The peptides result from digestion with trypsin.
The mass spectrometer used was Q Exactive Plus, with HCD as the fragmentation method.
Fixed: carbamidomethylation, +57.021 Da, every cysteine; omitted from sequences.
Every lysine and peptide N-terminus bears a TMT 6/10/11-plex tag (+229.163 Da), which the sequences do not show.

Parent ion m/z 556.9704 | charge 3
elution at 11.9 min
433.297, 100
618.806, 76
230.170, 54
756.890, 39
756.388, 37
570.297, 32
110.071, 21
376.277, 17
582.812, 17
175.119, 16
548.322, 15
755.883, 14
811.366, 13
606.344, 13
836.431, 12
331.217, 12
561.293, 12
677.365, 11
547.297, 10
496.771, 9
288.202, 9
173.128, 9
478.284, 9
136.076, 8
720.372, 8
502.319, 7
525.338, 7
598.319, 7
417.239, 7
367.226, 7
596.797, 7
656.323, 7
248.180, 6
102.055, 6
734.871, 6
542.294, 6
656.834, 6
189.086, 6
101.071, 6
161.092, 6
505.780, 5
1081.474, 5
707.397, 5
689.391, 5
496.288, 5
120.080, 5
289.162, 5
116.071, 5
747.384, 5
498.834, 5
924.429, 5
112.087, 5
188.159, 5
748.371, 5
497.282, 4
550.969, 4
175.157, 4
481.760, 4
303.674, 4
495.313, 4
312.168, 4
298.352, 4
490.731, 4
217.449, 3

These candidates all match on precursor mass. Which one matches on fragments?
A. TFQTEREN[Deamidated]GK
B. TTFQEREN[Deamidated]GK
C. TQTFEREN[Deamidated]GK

Answer: A
Count of matched b and y ions: 14 for A, 12 for B and 12 for C.

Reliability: very strong, 99%
Assignments:
101.07 → Q immonium
102.06 → E immonium
112.09 → R-NH3 immonium
120.08 → F immonium
230.17 → cleaved tag
331.22 → b1
376.28 → y1
417.24 → y5++
433.30 → y2
478.28 → b2
481.76 → y6++
496.77 → b6++
548.32 → y3
550.97 → precursor-H2O+++
561.29 → b7++
606.34 → b3
618.81 → b8++
677.37 → y4
689.39 → b4-H2O
707.40 → b4
836.43 → b5